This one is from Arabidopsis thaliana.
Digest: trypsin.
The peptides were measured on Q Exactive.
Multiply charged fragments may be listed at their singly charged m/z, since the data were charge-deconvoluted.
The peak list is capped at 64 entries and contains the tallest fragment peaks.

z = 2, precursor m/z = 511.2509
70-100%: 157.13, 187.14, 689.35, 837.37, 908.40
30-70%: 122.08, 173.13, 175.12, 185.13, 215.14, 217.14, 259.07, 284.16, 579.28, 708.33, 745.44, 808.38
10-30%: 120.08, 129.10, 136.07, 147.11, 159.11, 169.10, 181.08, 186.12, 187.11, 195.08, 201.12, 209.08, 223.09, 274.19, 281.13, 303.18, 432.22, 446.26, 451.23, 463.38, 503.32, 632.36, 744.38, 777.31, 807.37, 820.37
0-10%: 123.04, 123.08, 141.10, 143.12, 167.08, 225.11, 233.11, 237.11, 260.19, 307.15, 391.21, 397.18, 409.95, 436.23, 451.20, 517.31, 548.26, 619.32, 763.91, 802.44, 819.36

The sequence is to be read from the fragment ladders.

A precursor at m/z 511.2509 with charge 2+ means a neutral mass of 1020.487 Da.

Stepping through the y ions from the C-terminus, beginning from water plus a proton (19.018):
y1 175.12: +156.10 = R
y2 303.18: +128.06 = Q
y3 432.22: +129.04 = E
y4 579.28: +147.06 = F
y5 708.33: +129.05 = E
y6 837.37: +129.04 = E
y7 908.40: +71.03 = A
End of the y ladder to MH+: 113.09 = L/I

The sequence assigned to this spectrum is LAEEFEQR, and its computed mass is 1020.488 Da. These steps cannot tell L from I.

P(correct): 0.99
Peaks accounted for:
| m/z | ion |
|---|---|
| 175.12 | y1 |
| 303.18 | y2 |
| 432.22 | y3 |
| 579.28 | y4 |
| 708.33 | y5 |
| 837.37 | y6 |
| 908.40 | y7 |
| 185.13 | b2 |
| 819.36 | y6-H2O |
| 157.13 | a2 |
| 120.08 | F immonium |